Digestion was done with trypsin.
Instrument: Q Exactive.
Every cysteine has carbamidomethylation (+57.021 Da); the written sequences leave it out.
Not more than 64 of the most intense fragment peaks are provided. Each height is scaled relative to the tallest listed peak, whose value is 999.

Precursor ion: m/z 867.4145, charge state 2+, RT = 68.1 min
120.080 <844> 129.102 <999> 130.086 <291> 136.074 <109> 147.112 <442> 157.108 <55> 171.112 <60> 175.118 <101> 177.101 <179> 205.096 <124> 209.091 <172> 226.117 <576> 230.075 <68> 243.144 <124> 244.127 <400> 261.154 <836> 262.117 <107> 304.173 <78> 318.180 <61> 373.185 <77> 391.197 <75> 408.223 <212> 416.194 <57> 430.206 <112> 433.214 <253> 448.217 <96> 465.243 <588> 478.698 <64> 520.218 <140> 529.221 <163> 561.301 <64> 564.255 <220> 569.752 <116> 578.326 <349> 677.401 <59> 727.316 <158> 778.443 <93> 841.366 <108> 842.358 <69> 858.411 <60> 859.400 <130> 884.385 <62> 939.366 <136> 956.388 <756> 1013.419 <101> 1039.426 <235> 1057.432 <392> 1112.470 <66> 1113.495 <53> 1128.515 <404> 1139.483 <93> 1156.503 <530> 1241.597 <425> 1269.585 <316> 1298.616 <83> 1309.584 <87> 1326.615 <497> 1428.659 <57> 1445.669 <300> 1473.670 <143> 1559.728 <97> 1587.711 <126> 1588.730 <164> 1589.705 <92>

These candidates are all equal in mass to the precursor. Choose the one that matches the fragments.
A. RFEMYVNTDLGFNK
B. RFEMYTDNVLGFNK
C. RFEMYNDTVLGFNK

RFEMYNDTVLGFNK, labeled C.

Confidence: 0.99
Annotation: 147.11 (y1); 261.15 (y2); 408.22 (y3); 465.24 (y4); 578.33 (y5); 677.40 (y6); 778.44 (y7); 304.17 (b2); 433.21 (b3); 564.26 (b4); 727.32 (b5); 841.37 (b6); 956.39 (b7); 478.70 (b7²⁺); 1057.43 (b8); 529.22 (b8²⁺); 1156.50 (b9); 1269.59 (b10); 1326.62 (b11); 1473.67 (b12); 1587.71 (b13); 129.10 (y1-H2O); 130.09 (y1-NH3); 243.14 (y2-H2O); 244.13 (y2-NH3); 391.20 (y3-NH3); 448.22 (y4-NH3); 561.30 (y5-NH3); 1559.73 (y13-H2O); 416.19 (b3-NH3); 939.37 (b7-NH3); 1039.43 (b8-H2O); 520.22 (b8-H2O²⁺); 1139.48 (b9-NH3); 569.75 (b9-H2O²⁺); 1309.58 (b11-NH3); 1128.52 (a9); 1241.60 (a10); 1298.62 (a11); 858.41 (prec-H2O²⁺); 171.11 (internal LG); 177.10 (internal GF-CO); 205.10 (internal GF); 230.08 (internal ND); 262.12 (internal FN); 318.18 (internal LGF); 120.08 (imm. F); 136.07 (imm. Y)